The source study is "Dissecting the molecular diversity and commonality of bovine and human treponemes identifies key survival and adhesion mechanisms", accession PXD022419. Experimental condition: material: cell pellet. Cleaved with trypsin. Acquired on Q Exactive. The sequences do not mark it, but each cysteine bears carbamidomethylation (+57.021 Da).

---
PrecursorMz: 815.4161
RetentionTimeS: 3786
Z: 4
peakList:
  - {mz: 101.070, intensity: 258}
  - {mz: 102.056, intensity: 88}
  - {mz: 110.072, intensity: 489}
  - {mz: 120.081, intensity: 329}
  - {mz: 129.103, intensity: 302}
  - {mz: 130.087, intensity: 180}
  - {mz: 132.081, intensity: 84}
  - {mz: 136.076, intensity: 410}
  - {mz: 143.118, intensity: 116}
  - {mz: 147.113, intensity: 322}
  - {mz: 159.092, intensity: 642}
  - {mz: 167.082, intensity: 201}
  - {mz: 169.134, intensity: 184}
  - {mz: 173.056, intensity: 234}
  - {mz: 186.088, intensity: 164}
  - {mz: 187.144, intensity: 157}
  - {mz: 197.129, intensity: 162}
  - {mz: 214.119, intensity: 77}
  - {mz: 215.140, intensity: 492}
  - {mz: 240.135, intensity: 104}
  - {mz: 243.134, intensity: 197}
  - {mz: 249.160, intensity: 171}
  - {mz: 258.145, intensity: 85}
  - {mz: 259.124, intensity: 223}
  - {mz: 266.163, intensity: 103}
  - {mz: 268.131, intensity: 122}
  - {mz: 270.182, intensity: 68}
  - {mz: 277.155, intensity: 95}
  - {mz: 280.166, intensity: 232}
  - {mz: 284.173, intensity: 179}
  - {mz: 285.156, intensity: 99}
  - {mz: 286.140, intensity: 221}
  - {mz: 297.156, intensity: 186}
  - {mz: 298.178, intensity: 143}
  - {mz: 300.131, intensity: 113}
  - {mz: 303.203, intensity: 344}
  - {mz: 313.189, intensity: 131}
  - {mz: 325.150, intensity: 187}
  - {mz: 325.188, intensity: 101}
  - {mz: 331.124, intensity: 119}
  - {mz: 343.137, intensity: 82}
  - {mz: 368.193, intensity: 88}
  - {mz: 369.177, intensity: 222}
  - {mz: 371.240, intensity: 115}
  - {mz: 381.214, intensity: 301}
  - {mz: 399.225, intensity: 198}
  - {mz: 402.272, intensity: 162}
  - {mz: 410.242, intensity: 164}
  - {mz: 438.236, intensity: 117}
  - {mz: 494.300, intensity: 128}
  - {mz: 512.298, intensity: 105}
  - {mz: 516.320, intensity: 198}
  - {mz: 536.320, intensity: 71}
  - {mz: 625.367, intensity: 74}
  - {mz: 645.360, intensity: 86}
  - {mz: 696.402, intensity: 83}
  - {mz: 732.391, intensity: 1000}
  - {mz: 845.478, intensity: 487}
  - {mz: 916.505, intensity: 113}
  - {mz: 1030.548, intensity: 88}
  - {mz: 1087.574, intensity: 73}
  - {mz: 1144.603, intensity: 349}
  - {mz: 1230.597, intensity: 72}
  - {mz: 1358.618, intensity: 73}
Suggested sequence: [Gln->pyro-Glu]-QGVGIVPVQGNICSGCHM[Oxidation]ILPAQFAIEVHK
P(correct): 60%
Marked peaks: 101.070 imm Q, 102.056 imm E, 110.072 imm H, 120.081 imm F, 129.103 y1-H2O, 130.087 y1-NH3, 147.113 y1, 240.135 a3, 266.163 y2-H2O, 268.131 b3, 284.173 y2, 297.156 a4, 313.189 y5^2+, 325.150 b4, 410.242 a5, 438.236 b5, 625.367 y5, 696.402 y6
Probable second peptide in the scan: LEPSLTLGCGSWGGNAISENVGVK (3+), giving 243.134 b2, 303.203 y3, 402.272 y4, 645.360 y6, 732.391 y7, 845.478 y8, 916.505 y9, 1030.548 y10, 1087.574 y11, 1144.603 y12